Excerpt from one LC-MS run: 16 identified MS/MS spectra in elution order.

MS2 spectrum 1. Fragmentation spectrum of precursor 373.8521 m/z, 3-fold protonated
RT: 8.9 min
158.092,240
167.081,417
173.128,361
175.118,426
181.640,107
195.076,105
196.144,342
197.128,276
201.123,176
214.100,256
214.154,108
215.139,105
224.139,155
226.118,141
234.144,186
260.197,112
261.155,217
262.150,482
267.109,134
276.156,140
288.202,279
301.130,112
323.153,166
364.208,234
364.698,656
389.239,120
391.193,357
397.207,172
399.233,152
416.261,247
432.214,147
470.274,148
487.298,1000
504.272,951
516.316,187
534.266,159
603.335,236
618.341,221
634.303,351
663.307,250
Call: NAASIEHYSK
Reliability: fairly confident, 90%
Competing matches: n/a
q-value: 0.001; From protein: Suppressor of yeast profilin deletion (SYP1, P25623); Residues whose order the peaks leave open: N1-A3, S4-I5, S9-K10
Fragment annotation: a2 158.092, y2 234.144, y5-H2O++ 323.153, y3 397.207, y7++ 432.214, y4 534.266, y5 663.307

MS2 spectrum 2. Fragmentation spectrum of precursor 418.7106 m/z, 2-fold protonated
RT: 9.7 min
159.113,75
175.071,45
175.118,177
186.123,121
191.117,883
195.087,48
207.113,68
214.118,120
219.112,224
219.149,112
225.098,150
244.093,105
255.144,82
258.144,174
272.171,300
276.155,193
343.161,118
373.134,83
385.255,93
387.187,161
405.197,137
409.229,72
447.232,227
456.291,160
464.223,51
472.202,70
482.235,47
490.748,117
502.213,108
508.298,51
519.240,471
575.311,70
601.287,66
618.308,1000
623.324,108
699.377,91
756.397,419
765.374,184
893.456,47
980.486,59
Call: AFVNEEK
Reliability: confident, 99%
Competing matches: n/a
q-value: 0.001; From protein: Serine/threonine-protein kinase VPS15 (VPS15, P22219); Residues whose order the peaks leave open: E6-K7
Fragment annotation: int VN-CO 186.123, a2 191.117, int VN 214.118, b2 219.112, int NE 244.093, y2-H2O 258.144, y2 276.155, int VNE 343.161, int NEE 373.134, y3-H2O 387.187, y3 405.197, int VNEE 472.202, y4-NH3 502.213, y4 519.240, y5-NH3 601.287, y5 618.308, y6 765.374
Probably mixed in: SSVSHGNEAIPR [z=3] - b2 175.071, y1 175.118, y2 272.171, y3 385.255, y4 456.291, y6 699.377, y7 756.397, y8 893.456, y9 980.486

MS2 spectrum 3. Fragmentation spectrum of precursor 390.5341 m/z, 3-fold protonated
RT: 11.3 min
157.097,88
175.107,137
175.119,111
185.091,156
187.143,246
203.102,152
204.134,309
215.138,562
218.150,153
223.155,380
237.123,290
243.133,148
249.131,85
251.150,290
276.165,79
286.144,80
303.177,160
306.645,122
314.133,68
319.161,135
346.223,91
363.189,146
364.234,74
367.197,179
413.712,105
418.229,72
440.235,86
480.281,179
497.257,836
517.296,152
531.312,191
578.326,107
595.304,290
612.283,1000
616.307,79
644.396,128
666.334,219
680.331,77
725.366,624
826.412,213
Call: LETTLDGHQR
Reliability: confident, 99%
Competing matches: n/a
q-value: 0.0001; From protein: Target of rapamycin complex subunit LST8 (LST8, P41318); Residues whose order the peaks leave open: L1-E2
Fragment annotation: int TT-CO 175.107, y1 175.119, int TT-H2O 185.091, int TT 203.102, a2 215.138, b2 243.133, y4++ 249.131, y2 303.177, y5++ 306.645, y6++ 363.189, y7++ 413.712, y3 440.235, y4 497.257, y5 612.283, y6 725.366, y7 826.412
Probably mixed in: HIIVDGK [z=2] - y2 204.134, b2 251.150, y3 319.161, b3 364.234, y4 418.229, y5 531.312, b5 578.326, y6 644.396

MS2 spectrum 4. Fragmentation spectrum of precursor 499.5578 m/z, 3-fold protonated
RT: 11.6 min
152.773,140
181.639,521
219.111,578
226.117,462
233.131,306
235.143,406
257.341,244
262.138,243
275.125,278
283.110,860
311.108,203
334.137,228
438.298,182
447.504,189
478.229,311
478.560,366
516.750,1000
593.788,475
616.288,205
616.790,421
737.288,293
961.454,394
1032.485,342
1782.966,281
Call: M(+15.99)YPQYYHHVDK
Reliability: fairly confident, 90%
Competing matches: n/a
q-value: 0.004; From protein: CRAL-TRIO domain-containing protein YKL091C (YKL091C, P33324); Residues whose order the peaks leave open: M1-Y2, P3-Q4, Y5-V9, D10-K11
Fragment annotation: y2 262.138, a2 283.110, b2 311.108, prec-CH4SO+++ 478.229, prec-CH4SO+++ M+1 478.560, y9++ 593.788, y7 961.454

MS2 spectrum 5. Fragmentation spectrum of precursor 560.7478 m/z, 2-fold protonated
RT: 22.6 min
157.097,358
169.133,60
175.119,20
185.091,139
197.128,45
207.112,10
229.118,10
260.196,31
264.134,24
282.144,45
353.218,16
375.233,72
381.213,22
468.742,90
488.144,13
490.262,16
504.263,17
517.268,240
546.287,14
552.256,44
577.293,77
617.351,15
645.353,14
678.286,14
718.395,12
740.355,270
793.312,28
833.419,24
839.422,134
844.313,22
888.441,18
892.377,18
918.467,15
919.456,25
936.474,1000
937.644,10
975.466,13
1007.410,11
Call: LDVDMDEQR
Reliability: fairly confident, 90%
Competing matches: n/a
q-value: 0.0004; From protein: ATP-dependent (S)-NAD(P)H-hydrate dehydratase (NNR2, P36059); Residues whose order the peaks leave open: M5-Q8
Fragment annotation: y1 175.119, b2 229.118, y5 678.286, y6 793.312, y7 892.377, y8 1007.410

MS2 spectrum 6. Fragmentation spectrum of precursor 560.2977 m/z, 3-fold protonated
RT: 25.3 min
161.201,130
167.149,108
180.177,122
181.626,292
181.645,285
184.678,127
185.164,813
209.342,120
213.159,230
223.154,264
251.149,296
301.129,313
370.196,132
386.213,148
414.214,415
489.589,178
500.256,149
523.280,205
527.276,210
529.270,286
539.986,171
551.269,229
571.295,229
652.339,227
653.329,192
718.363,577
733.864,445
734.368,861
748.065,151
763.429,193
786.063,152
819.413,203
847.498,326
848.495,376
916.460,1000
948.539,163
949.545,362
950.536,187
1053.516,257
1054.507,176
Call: VIYHLHPTFANPNR
Reliability: confident, 99%
Competing matches: n/a
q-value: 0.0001; From protein: Transcription initiation factor TFIID subunit 14 (TAF14, P35189); Residues whose order the peaks leave open: H4-L5, P12-R14
Fragment annotation: a2 185.164, b2 213.159, y3 386.213, int IYH 414.214, y4 500.256, y13+++ 527.276, int YHLH 551.269, y5 571.295, y11++ 652.339, y6 718.363, y12++ 733.864, b6 763.429, y7 819.413, y8 916.460, y9 1053.516

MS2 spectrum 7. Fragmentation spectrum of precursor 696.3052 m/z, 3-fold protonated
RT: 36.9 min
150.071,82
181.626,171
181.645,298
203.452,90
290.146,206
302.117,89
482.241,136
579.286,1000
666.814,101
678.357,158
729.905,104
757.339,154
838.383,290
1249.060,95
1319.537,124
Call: FLC(+57.02)HAQFDTEC(+57.02)VPGSYR
Reliability: fairly confident, 90%
Competing matches: n/a
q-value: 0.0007; From protein: Lanosterol synthase ERG7 (ERG7, P38604); Residues whose order the peaks leave open: F1-Q6, F7-E10, P13-R17
Fragment annotation: y5++ 290.146, y5 579.286, y6 678.357, b6 757.339, y7 838.383

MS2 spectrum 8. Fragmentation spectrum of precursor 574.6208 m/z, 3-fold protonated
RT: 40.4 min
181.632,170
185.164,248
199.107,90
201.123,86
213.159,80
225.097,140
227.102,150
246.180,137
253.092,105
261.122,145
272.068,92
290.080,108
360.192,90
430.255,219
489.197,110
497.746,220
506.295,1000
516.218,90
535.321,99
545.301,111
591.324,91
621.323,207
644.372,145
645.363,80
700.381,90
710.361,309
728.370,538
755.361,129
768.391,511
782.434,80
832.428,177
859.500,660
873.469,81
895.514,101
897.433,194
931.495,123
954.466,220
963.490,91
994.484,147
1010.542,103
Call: VLSHFGSPEFDPYVK
Reliability: confident, 99%
Competing matches: n/a
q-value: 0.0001; From protein: Ectonucleotide pyrophosphatase/phosphodiesterase 1 (NPP1, P25353); Residues whose order the peaks leave open: V1-L2, S3-S7, P12-Y13, V14-K15
Fragment annotation: a2 185.164, int PE-CO 199.107, int LS 201.123, b2 213.159, int SH 225.097, int PE 227.102, y2 246.180, int PY 261.122, int PYV 360.192, int PEFD 489.197, y8++ 497.746, y4 506.295, y5 621.323, a7 700.381, b7-H2O 710.361, b7 728.370, y6 768.391, y7 897.433, b9 954.466, y8 994.484

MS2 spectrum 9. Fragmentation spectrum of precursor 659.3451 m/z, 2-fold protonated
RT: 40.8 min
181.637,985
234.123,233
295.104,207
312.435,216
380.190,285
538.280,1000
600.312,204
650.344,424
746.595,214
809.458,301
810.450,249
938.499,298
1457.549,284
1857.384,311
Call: ELHESLIFAMK
Reliability: fairly confident, 90%
Competing matches: n/a
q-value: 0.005; From protein: Chitobiosyldiphosphodolichol beta-mannosyltransferase (ALG1, P16661); Residues whose order the peaks leave open: E1-L2, S5-K11
Fragment annotation: b3 380.190, y9++ 538.280, prec-H2O++ 650.344, y7 809.458, y8 938.499

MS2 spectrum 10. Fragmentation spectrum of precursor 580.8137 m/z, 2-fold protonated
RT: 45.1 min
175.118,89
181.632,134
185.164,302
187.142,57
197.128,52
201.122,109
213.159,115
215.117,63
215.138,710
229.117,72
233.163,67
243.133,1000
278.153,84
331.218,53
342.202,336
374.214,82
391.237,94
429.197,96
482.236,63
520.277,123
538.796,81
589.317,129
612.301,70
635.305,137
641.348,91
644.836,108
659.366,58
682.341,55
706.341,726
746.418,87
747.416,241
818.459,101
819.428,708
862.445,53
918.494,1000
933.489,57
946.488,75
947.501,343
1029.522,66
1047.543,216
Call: LEVIADELMK
Reliability: confident, 99%
Competing matches: n/a
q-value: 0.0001; From protein: Imitation switch two complex protein 1 (ITC1, P53125); Residues whose order the peaks leave open: M9-K10
Fragment annotation: int VI-CO 185.164, int EV-CO 201.122, int VI 213.159, a2 215.138, int EV 229.117, b2 243.133, y2 278.153, b3 342.202, y3-NH3 374.214, y3 391.237, int IADE 429.197, y4 520.277, y5 635.305, b6 641.348, y6 706.341, y7 819.428, y8 918.494, y9-H2O 1029.522, y9 1047.543

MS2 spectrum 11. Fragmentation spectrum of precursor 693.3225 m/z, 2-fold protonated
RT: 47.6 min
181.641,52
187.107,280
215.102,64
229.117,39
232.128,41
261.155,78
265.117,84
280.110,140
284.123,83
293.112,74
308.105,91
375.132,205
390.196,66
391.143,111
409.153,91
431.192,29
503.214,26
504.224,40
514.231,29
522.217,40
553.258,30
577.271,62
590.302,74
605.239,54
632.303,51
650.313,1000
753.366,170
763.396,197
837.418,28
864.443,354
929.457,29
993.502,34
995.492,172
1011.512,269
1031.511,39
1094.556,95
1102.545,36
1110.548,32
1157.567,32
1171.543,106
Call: DVC(+57.02)FTIPYEGGK
Reliability: confident, 99%
Competing matches: n/a
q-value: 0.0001; From protein: Protein SNQ2 (SNQ2, P32568); Residues whose order the peaks leave open: D1-V2, G10-K12
Fragment annotation: a2 187.107, b2 215.102, y3 261.155, int C(+57.02)F-CO 280.110, int C(+57.02)F 308.105, b3 375.132, y4 390.196, int C(+57.02)FT-H2O 391.143, int C(+57.02)FT 409.153, y5 553.258, y10-H2O++ 577.271, b5-H2O 605.239, y6-H2O 632.303, y6 650.313, y7 763.396, y8 864.443, y9-H2O 993.502, y9 1011.512, y10 1171.543
Probably mixed in: EYVELYTQWR [z=2] - b2 293.112, y4 590.302, y5 753.366, y7 995.492, y8 1094.556

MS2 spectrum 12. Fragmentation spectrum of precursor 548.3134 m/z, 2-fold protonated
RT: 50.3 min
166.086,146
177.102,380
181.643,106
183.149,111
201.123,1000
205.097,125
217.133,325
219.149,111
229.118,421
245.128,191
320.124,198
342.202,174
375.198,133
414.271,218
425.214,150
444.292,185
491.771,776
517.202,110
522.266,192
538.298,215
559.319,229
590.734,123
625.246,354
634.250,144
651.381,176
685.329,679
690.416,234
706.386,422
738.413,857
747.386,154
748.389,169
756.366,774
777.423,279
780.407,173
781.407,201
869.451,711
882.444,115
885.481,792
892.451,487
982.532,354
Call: IPFSILYSR
Reliability: confident, 99%
Competing matches: n/a
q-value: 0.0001; Residues whose order the peaks leave open: Y7-R9
Fragment annotation: a2 183.149, y3 425.214, y8++ 491.771, y4 538.298, y5 651.381, y6 738.413, y7 885.481, y8 982.532
Probably mixed in: DILAYFNNK [z=2] - b2 229.118, b3 342.202, y3 375.198, y4 522.266, y5 685.329, y6 756.366, y7 869.451

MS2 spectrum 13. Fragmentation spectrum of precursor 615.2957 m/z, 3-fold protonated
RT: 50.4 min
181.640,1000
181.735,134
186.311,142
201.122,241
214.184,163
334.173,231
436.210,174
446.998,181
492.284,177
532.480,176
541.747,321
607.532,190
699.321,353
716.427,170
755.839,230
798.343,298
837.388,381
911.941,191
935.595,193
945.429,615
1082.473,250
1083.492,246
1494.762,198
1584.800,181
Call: GLYLDSLHFSNVYC(+57.02)R
Reliability: fairly confident, 90%
Competing matches: n/a
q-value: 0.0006; From protein: Protein ECM21 (ECM21, P38167); Residues whose order the peaks leave open: G1-L2, D5-L7, S10-R15
Fragment annotation: b3 334.173, y8++ 541.747, y11++ 699.321, y6 798.343, y13++ 837.388, y7 945.429, y8 1082.473

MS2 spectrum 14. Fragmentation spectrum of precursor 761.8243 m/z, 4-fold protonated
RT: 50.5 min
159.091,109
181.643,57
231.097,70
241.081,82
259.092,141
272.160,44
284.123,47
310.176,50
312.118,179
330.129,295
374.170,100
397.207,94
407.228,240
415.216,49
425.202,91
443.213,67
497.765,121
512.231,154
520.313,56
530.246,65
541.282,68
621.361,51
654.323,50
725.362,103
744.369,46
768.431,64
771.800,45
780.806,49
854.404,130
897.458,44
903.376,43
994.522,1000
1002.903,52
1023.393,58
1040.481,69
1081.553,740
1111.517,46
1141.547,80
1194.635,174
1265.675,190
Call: AHTHAC(+57.02)SEEYSGETPFEAWEASAWYK
Reliability: fairly confident, 90%
Competing matches: n/a
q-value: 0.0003; From protein: Inactive metallocarboxypeptidase ECM14 (ECM14, P38836); Residues whose order the peaks leave open: A1-E9, Y10-T14, P15-E17, S22-W24, Y25-K26
Fragment annotation: imm(W) 159.091, y2 310.176, y8-NH3++ 512.231, y5 654.323, y6 725.362, b14-H2O++ 771.800, b14++ 780.806, y7 854.404, b18++ 1002.903, b9 1023.393, y8 1040.481, y9 1111.517

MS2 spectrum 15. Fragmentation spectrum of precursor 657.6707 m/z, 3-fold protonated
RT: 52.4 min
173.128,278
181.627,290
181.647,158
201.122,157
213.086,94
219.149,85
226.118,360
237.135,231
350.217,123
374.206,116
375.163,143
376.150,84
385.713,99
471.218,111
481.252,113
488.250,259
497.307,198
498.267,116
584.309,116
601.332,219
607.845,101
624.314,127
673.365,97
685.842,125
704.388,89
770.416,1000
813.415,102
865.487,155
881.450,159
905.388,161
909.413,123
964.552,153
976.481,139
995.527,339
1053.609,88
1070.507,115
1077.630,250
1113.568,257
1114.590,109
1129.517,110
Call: NPYLIPDYPQPFEHLK
Reliability: fairly confident, 90%
Competing matches: n/a
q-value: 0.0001; From protein: Pre-rRNA-processing protein IPI1 (IPI1, P38803); Residues whose order the peaks leave open: N1-Y3, P6-D7, P9-Q10, F12-K16
Fragment annotation: int PD 213.086, int PQ 226.118, int PYL 374.206, b3 375.163, int PDY 376.150, y6++ 385.713, b4-NH3 471.218, b4 488.250, y8++ 498.267, b5-NH3 584.309, b5 601.332, int PFEHL 624.314, y5 673.365, y11++ 685.842, y6 770.416, b7 813.415, y7-NH3 881.450, b8 976.481, y8 995.527

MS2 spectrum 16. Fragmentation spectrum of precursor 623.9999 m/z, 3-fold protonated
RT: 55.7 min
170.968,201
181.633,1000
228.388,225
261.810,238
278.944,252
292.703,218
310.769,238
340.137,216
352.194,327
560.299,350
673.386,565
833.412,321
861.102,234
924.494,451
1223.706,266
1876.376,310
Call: TLHPTLFNLC(+57.02)IDIANK
Reliability: fairly confident, 90%
Competing matches: n/a
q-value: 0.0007; From protein: Sterol esterase TGL1 (TGL1, P34163); Residues whose order the peaks leave open: T1-H3, P4-N8, D12-K16
Fragment annotation: b3 352.194, y5 560.299, y6 673.386, y7 833.412, b8 924.494

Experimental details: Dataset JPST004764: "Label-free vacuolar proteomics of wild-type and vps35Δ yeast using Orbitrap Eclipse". The sample derives from Saccharomyces cerevisiae. The study asks which proteins, especially retromer cargoes, accumulate in the vacuole when the retromer subunit Vps35 is missing. Vacuoles were isolated from wild-type and vps35 deletion budding yeast grown to stationary phase and compared by label-free proteomics. Sample details: strain: BY4741; material: isolated vacuoles; genotype: vps35 deletion; time: stationary phase. The digesting enzyme was trypsin. MS/MS on Orbitrap Eclipse, fragmentation by HCD.